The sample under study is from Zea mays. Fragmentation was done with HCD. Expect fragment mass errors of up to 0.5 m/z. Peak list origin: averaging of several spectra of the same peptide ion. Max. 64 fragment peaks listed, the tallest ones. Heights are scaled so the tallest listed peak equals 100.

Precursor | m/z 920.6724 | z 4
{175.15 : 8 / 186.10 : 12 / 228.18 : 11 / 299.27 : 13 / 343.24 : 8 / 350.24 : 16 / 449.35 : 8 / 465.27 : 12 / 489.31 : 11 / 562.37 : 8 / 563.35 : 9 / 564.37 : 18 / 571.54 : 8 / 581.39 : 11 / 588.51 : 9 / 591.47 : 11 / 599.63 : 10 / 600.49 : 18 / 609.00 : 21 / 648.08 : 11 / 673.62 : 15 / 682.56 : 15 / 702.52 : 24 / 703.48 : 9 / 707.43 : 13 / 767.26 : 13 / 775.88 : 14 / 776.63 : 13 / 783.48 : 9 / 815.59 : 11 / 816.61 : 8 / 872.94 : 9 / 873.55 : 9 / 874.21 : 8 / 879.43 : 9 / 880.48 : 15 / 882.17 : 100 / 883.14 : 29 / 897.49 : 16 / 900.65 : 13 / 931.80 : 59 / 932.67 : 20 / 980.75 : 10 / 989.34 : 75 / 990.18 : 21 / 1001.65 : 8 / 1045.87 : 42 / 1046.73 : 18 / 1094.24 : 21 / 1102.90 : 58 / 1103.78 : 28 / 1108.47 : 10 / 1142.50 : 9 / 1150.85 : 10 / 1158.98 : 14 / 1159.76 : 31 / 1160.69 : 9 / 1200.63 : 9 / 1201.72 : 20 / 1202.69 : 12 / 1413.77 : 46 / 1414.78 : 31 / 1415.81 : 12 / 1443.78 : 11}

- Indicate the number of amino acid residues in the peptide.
  34 residues in total.

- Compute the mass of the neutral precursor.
  The calculation (m/z − 1.00728) × 4 returns 3678.660 Da.

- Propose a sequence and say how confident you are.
  - QTHDVSDNFDGM(ox)LNIDVPDHPDGGSNALNVNSLR, almost certain

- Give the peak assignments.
  882.17 is y17++, 989.34 is y19++, 931.80 is y18++, 1102.90 is y21++ or b31+++, 1413.77 is y14, 1045.87 is y20++, 1414.78 is y14 isotope, 702.52 is y6, 609.00 is b11++, 1201.72 is y12, 564.37 is b5-NH3, 897.49 is b8, 350.24 is b3-NH3, 682.56 is b12++, 880.48 is b8-NH3, 707.43 is y14++, 465.27 is b4-NH3, 1202.69 is y12 isotope, 581.39 is b5, 489.31 is y4, 815.59 is y7, 1142.50 is b10-NH3, 588.51 is y5, 879.43 is b8-H2O, 783.48 is b7, 703.48 is y6 isotope, 563.35 is b5-H2O, 175.15 is y1, 449.35 is b8++

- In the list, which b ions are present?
  b5, b7, b8, b11 and b12.

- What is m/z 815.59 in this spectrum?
  The ion y7 accounts for m/z 815.59: the last 7 residues (LNVNSLR), charge 1+.